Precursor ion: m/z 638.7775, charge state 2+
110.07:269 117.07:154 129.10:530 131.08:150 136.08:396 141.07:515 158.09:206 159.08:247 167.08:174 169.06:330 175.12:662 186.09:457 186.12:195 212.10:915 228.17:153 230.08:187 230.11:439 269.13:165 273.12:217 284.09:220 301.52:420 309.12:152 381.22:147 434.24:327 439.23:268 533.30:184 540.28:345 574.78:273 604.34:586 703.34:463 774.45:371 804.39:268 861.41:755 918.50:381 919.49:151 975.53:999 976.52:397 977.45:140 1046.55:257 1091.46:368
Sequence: ANDDGTYTTYR [very high]
Modifications: none | Chemical formula: C53H77N15O22 | Precursor error: +2.9 ppm | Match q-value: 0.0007 | Specificity: one end was not made by the enzyme
Peak annotations:
175.12 → y1
439.23 → y3
540.28 → y4
703.34 → y5
804.39 → y6
861.41 → y7
1091.46 → y9
186.09 → b2
169.06 → b2-NH3
284.09 → b3-NH3
158.09 → a2
273.12 → a3
136.08 → imm Y

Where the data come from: Sample organism: Streptomyces peucetius subsp. caesius. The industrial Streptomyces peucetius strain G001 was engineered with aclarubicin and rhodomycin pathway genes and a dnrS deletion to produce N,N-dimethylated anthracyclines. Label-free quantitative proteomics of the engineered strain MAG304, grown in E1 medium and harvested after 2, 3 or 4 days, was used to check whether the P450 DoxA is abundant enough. Digestion: trypsin. Which instrument and fragmentation? Q Exactive HF and HCD.